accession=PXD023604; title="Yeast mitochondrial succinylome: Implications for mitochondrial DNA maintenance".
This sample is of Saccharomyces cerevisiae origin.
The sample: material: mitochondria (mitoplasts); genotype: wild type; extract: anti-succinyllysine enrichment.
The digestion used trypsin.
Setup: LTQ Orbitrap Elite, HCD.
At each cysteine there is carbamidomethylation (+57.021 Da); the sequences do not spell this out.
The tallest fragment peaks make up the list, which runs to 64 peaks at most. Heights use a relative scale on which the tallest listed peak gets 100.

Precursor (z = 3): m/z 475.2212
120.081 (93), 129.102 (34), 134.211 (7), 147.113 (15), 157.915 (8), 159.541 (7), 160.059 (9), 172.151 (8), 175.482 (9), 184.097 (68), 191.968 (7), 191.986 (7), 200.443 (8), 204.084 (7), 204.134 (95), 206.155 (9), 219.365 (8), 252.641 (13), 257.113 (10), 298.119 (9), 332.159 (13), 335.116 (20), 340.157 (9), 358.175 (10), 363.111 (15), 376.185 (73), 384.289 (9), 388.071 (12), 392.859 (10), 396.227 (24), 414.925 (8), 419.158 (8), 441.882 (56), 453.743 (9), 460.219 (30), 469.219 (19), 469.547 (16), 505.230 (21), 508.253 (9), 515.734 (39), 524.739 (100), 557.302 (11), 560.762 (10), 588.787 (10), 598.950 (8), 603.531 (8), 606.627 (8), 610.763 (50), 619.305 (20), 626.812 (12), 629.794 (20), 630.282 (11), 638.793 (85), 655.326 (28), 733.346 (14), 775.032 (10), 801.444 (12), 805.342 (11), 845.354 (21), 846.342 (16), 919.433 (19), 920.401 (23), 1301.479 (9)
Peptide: FK[Succinyl]EWNDKGDGK 99%
PTMs: succinylation on K2
Chemical formula: C63H90N16O22
Precursor error: +0.1 ppm
Bond coverage: 9 of 10
Protein's organism: Saccharomyces cerevisiae
Observed mass: 1422.642 Da
Order taken from the database: G8-D9
Assigned peaks:
120.081 93 immonium F
129.102 34 y1-H2O
134.211 7 ?
147.113 15 y1
157.915 8 ?
159.541 7 ?
160.059 9 ?
172.151 8 ?
175.482 9 ?
184.097 68 ?
191.968 7 ?
191.986 7 ?
200.443 8 ?
204.084 7 ?
204.134 95 y2
206.155 9 ?
219.365 8 ?
252.641 13 y5++
257.113 10 ?
298.119 9 ?
332.159 13 ?
335.116 20 ?
340.157 9 ?
358.175 10 b2-H2O
363.111 15 ?
376.185 73 b2
384.289 9 ?
388.071 12 ?
392.859 10 ?
396.227 24 ?
414.925 8 ?
419.158 8 ?
441.882 56 ?
453.743 9 ?
460.219 30 y8++
469.219 19 prec-H2O+++
469.547 16 prec-NH3+++
505.230 21 b3
508.253 9 ?
515.734 39 b7-H2O++
524.739 100 b7++
557.302 11 ?
560.762 10 ?
588.787 10 ?
598.950 8 ?
603.531 8 ?
606.627 8 ?
610.763 50 b9++
619.305 20 y6
626.812 12 ?
629.794 20 y10-H2O++
630.282 11 ?
638.793 85 y10++
655.326 28 ?
733.346 14 y7
775.032 10 ?
801.444 12 ?
805.342 11 b5
845.354 21 ?
846.342 16 ?
919.433 19 y8
920.401 23 ?
1301.479 9 ?